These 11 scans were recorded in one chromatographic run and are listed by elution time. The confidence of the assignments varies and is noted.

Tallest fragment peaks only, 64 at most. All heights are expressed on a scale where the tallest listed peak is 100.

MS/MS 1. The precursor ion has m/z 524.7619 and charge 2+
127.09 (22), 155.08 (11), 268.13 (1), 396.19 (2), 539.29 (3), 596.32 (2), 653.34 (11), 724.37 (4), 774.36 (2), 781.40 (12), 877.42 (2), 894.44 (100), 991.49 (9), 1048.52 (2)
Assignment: GPP[Oxidation]GAGGPP[Oxidation]GPR (65%)
Assignments: 539.29 is y5; 596.32 is y6; 653.34 is y7; 724.37 is y8; 781.40 is y9; 894.44 is y10; 991.49 is y11; 155.08 is b2; 268.13 is b3; 396.19 is b5; 877.42 is y10-NH3; 127.09 is a2; 1048.52 is p

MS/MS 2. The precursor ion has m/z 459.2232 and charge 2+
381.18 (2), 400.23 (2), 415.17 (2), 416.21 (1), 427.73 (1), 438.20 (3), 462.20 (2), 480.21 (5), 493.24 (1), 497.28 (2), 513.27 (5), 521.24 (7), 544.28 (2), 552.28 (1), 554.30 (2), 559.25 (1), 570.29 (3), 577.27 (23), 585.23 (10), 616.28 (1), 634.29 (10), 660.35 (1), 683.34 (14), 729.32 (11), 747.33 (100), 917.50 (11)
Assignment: GLP[Oxidation]GP[Oxidation]P[Oxidation]GM[Oxidation]K (40%)
Assignments: 577.27 is y5; 634.29 is y6; 747.33 is y7; 513.27 is y5-CH4SO; 570.29 is y6-CH4SO; 683.34 is y7-CH4SO

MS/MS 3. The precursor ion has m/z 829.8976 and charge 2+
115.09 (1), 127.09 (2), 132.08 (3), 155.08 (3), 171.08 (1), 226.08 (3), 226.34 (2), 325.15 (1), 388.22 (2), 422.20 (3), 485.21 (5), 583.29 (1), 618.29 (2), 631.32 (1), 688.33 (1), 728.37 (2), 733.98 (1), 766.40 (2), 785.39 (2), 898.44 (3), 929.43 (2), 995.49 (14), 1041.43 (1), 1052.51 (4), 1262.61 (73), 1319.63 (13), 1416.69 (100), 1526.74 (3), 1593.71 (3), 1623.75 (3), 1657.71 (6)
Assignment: NQPGPP[Oxidation]GPP[Oxidation]GPP[Oxidation]GSAGAR (75%)
Assignments: 631.32 is y7; 728.37 is y8; 785.39 is y9; 898.44 is y10; 995.49 is y11; 1052.51 is y12; 583.29 is y13++; 1262.61 is y14; 1319.63 is y15; 1416.69 is y16; 1526.74 is y17-H2O; 226.08 is b2-NH3; 127.09 is PG-CO internal; 155.08 is PG internal; 171.08 is P[Oxidation]G internal; 325.15 is GPP[Oxidation]G internal; 422.20 is PGPP[Oxidation]G internal

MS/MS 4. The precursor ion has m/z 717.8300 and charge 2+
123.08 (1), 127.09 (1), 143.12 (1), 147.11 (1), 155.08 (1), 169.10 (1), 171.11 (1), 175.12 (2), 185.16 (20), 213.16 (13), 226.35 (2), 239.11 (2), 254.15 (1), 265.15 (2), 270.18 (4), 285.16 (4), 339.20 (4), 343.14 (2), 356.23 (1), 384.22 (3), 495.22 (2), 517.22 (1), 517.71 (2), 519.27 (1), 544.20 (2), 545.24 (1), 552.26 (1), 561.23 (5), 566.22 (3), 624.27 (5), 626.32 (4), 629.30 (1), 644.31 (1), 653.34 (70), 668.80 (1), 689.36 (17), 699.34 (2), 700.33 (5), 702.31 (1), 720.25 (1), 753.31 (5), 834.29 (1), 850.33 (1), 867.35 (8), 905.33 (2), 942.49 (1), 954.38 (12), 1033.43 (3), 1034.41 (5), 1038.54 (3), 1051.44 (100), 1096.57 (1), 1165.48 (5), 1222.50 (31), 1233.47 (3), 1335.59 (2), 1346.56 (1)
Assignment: VLGNPSNEEM[Dioxidation]NAK (85%)
Formula: C57H95N17O24S
Mass error: -0.1 ppm
Matched intensity: 61%
Assignments: 147.11 is y1; 495.22 is y4; 624.27 is y5; 753.31 is y6; 867.35 is y7; 954.38 is y8; 1051.44 is y9; 1165.48 is y10; 1222.50 is y11; 1335.59 is y12; 213.16 is b2; 270.18 is b3; 384.22 is b4; 850.33 is y7-NH3; 1033.43 is y9-H2O; 1034.41 is y9-NH3; 517.22 is y9-H2O++; 517.71 is y9-NH3++; 185.16 is a2; 356.23 is a4; 143.12 is LG-CO internal; 171.11 is LG internal; 285.16 is LGN internal; 720.25 is PSNEEM[Dioxidation] internal

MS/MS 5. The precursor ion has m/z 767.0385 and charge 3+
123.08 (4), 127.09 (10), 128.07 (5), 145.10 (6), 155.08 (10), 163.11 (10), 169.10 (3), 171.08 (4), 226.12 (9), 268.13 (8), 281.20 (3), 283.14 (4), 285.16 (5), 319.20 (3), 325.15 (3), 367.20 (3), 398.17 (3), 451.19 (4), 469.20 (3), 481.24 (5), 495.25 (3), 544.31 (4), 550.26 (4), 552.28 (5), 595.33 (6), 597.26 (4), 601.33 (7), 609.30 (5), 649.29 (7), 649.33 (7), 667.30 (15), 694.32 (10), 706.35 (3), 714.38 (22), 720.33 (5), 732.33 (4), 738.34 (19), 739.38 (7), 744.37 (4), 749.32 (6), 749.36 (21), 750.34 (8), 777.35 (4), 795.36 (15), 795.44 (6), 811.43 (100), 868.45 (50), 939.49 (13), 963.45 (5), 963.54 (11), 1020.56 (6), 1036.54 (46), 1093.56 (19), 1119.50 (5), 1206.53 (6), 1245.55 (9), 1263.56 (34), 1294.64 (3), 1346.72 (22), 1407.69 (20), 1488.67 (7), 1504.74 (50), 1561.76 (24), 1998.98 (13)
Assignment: unknown

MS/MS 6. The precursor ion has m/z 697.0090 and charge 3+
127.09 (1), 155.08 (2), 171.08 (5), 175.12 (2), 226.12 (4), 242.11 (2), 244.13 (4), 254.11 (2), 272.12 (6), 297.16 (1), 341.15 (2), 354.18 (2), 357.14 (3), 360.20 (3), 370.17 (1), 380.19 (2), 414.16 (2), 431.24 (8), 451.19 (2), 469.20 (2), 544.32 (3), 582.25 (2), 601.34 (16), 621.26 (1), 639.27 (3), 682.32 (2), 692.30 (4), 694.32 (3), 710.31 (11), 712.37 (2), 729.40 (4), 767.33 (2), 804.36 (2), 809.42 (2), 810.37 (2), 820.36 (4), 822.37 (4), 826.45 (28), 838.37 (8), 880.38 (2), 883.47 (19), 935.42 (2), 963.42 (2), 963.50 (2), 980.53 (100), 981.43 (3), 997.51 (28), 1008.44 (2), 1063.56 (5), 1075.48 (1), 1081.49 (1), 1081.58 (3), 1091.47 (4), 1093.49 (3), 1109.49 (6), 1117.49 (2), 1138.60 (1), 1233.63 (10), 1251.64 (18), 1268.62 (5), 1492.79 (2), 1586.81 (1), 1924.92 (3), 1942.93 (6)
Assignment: GAPGADGP[Oxidation]AGAP[Oxidation]GTPGPQGIAGQR (55%)
Assignments: 175.12 is y1; 360.20 is y3; 431.24 is y4; 544.32 is y5; 601.34 is y6; 729.40 is y7; 826.45 is y8; 883.47 is y9; 980.53 is y10; 1081.58 is y11; 1138.60 is y12; 1251.64 is y13; 226.12 is b3; 354.18 is b5; 469.20 is b6; 639.27 is b8; 710.31 is b9; 767.33 is b10; 838.37 is b11; 1008.44 is b13; 1109.49 is b14; 712.37 is y7-NH3; 809.42 is y8-NH3; 963.50 is y10-NH3; 1063.56 is y11-H2O; 1233.63 is y13-H2O; 1942.93 is y22-H2O; 451.19 is b6-H2O; 621.26 is b8-H2O; 692.30 is b9-H2O; 820.36 is b11-H2O; 1091.47 is b14-H2O; 682.32 is a9; 810.37 is a11; 1081.49 is a14; 127.09 is PG-CO internal; 155.08 is PG internal; 171.08 is GP[Oxidation] internal; 242.11 is GP[Oxidation]A internal; 254.11 is P[Oxidation]GT-H2O internal; 272.12 is P[Oxidation]GT internal; 297.16 is APGA internal; 341.15 is PGAD internal; 357.14 is ADGP[Oxidation] internal; 380.19 is PGPQ internal

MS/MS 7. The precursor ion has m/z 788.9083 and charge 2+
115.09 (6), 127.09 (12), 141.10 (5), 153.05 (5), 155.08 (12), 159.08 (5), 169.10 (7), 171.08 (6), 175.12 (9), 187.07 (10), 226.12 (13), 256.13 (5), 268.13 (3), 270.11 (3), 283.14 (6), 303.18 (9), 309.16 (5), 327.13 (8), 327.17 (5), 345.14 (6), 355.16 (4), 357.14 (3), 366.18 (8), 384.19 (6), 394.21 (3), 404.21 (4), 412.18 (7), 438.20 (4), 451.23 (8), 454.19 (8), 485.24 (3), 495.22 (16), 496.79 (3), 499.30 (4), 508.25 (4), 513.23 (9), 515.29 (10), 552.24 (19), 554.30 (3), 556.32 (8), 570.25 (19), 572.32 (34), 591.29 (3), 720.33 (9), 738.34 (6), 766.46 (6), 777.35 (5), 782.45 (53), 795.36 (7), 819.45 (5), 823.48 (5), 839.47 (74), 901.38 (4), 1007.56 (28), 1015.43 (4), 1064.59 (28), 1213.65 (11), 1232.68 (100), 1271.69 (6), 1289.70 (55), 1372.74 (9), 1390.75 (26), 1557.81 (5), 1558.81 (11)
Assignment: GETGPAGPAGPIGP[Oxidation]VGAR (65%); else GETGPAGPAGP[Oxidation]IGPVGAR (5%)
Assignments, taking the likeliest candidate: 175.12 is y1; 303.18 is y3; 515.29 is y5; 572.32 is y6; 782.45 is y8; 839.47 is y9; 1007.56 is y11; 1064.59 is y12; 1232.68 is y14; 1289.70 is y15; 1390.75 is y16; 187.07 is b2; 345.14 is b4; 513.23 is b6; 570.25 is b7; 738.34 is b9; 795.36 is b10; 1372.74 is y16-H2O; 270.11 is b3-H2O; 327.13 is b4-H2O; 495.22 is b6-H2O; 552.24 is b7-H2O; 720.33 is b9-H2O; 777.35 is b10-H2O; 159.08 is a2; 485.24 is a6; 127.09 is GP-CO internal; 141.10 is PA-CO internal; 155.08 is GP internal; 169.10 is PA internal; 171.08 is GP[Oxidation] internal; 226.12 is GPA internal; 256.13 is TGP internal; 283.14 is GPAG internal; 327.17 is TGPA internal; 394.21 is PAGPA internal; 451.23 is PAGPAG internal

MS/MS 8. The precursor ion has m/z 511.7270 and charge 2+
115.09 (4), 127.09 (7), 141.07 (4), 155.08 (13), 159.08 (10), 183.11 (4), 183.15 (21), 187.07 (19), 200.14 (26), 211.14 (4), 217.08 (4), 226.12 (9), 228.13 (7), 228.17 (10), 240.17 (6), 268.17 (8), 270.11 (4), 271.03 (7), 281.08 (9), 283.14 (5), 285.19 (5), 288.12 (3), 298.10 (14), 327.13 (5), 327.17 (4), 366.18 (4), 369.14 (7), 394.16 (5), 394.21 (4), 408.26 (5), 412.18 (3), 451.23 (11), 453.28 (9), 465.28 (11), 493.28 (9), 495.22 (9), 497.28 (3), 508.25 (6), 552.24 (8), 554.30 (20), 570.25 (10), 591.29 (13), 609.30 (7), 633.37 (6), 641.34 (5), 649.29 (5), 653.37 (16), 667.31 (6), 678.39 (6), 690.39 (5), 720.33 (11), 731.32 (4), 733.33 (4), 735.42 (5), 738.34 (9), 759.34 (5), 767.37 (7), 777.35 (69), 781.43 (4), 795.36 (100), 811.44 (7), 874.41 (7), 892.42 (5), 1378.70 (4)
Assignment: unidentified

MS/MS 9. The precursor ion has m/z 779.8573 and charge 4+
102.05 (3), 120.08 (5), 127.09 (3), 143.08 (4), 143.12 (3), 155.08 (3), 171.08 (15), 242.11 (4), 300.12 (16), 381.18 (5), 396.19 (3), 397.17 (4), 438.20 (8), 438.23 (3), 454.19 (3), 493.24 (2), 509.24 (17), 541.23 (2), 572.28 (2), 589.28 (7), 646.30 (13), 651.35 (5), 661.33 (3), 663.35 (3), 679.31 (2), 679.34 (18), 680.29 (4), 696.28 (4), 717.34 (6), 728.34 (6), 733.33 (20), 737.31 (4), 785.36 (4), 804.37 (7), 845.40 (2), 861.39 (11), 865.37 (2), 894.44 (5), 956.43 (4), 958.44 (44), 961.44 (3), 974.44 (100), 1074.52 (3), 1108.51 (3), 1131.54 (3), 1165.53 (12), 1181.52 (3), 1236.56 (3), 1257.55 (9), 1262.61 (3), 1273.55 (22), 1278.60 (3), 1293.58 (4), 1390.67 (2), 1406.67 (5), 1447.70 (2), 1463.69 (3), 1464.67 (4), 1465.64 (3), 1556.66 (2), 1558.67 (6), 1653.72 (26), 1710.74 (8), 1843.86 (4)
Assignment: GLP[Oxidation]GPP[Oxidation]GAP[Oxidation]GPQGFQGPPGEP[Oxidation]GEP[Oxidation]GASGP[Oxidation]M[Oxidation]GPR (15%); else GLP[Oxidation]GPP[Oxidation]GAP[Oxidation]GPQGFQGPPGEP[Oxidation]GEP[Oxidation]GASGPM[Oxidation]GP[Oxidation]R (15%)
Assignments, taking the likeliest candidate: 589.28 is y5; 646.30 is y6; 733.33 is y7; 804.37 is y8; 861.39 is y9; 974.44 is y10; 1273.55 is y13; 1556.66 is y16; 1653.72 is y17; 1710.74 is y18; 438.23 is b5; 679.34 is b8; 1074.52 is b12; 1131.54 is b13; 1278.60 is b14; 1406.67 is b15; 1463.69 is b16; 1843.86 is b20; 956.43 is y10-H2O; 661.33 is b8-H2O; 143.12 is a2; 651.35 is a8; 127.09 is GP-CO internal; 143.08 is P[Oxidation]G-CO internal; 155.08 is GP internal; 171.08 is P[Oxidation]G internal; 242.11 is P[Oxidation]GA internal; 300.12 is GEP[Oxidation] internal; 381.18 is P[Oxidation]GPP[Oxidation] internal; 396.19 is P[Oxidation]GPQ internal; 397.17 is PGEP[Oxidation] internal; 438.20 is P[Oxidation]GPP[Oxidation]G internal; 454.19 is PGEP[Oxidation]G internal; 509.24 is P[Oxidation]GPP[Oxidation]GA internal; 541.23 is P[Oxidation]GEP[Oxidation]GA internal; 102.05 is E immonium; 120.08 is F immonium

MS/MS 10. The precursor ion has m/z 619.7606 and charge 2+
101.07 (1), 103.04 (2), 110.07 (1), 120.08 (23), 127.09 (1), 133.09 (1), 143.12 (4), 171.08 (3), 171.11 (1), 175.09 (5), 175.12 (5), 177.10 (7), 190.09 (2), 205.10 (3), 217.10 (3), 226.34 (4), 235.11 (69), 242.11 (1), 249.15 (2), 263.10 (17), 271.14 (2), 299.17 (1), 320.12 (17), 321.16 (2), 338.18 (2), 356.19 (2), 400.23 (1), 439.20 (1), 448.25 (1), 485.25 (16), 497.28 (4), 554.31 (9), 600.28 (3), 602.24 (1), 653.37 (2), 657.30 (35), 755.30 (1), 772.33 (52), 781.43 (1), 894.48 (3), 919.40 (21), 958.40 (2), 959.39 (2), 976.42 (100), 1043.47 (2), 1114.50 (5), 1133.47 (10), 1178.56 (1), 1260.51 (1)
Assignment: DFGFDGDFYR (99%)
Formula: C58H71N13O18
Mass error: +2.1 ppm
Matched intensity: 83%
Source protein: Collagen type I alpha 2 chain (COL1A2, A0A8C6E6G6)
Assignments: 175.12 is y1; 338.18 is y2; 485.25 is y3; 600.28 is y4; 657.30 is y5; 772.33 is y6; 919.40 is y7; 976.42 is y8; 263.10 is b2; 320.12 is b3; 321.16 is y2-NH3; 755.30 is y6-NH3; 958.40 is y8-H2O; 959.39 is y8-NH3; 235.11 is a2; 177.10 is FG-CO internal; 205.10 is FG internal; 120.08 is F immonium

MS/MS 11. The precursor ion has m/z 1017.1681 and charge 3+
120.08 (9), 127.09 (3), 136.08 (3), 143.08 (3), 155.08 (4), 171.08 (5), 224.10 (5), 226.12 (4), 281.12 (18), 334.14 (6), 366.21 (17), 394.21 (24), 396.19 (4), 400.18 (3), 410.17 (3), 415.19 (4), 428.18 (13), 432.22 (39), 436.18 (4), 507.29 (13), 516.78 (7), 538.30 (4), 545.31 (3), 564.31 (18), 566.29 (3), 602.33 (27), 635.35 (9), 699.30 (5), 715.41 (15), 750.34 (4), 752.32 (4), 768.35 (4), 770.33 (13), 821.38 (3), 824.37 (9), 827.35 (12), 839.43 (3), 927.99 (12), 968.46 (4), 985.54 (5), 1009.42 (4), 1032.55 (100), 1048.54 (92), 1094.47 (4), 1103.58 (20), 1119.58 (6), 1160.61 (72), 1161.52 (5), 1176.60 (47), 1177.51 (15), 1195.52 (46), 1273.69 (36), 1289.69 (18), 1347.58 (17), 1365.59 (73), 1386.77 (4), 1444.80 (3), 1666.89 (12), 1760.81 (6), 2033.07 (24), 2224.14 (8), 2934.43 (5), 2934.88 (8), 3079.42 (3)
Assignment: GPSGEP[Oxidation]GTAGPP[Oxidation]GTP[Oxidation]GP[Oxidation]QGLLGAP[Oxidation]GFLGLP[Oxidation]GSR (70%)
Assignments: 432.22 is y4; 545.31 is y5; 602.33 is y6; 715.41 is y7; 1032.55 is y10; 516.78 is y10++; 1103.58 is y11; 1160.61 is y12; 1273.69 is y13; 1386.77 is y14; 927.99 is y19++; 155.08 is b2; 428.18 is b5; 699.30 is b8; 770.33 is b9; 827.35 is b10; 1094.47 is b13; 1195.52 is b14; 1365.59 is b16; 415.19 is y4-NH3; 1666.89 is y17-H2O; 224.10 is b3-H2O; 281.12 is b4-H2O; 410.17 is b5-H2O; 752.32 is b9-H2O; 1177.51 is b14-H2O; 1347.58 is b16-H2O; 127.09 is a2; 400.18 is a5; 143.08 is P[Oxidation]G-CO internal; 171.08 is P[Oxidation]G internal; 226.12 is AGP internal; 120.08 is F immonium

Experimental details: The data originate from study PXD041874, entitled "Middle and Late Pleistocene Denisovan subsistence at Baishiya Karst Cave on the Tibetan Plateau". Bone powder (10-30 mg) extracted with ammonium bicarbonate at 65 °C and/or HCl demineralization, trypsin digestion, C18 ZipTip clean-up; EASY-nLC 1200, 77 min gradient, Orbitrap Exploris 480, data-dependent HCD MS/MS. Experimental condition: material: bone; setting: modern reference specimen. Peptides were produced with trypsin as the protease. The peptides were measured on Orbitrap Exploris 480.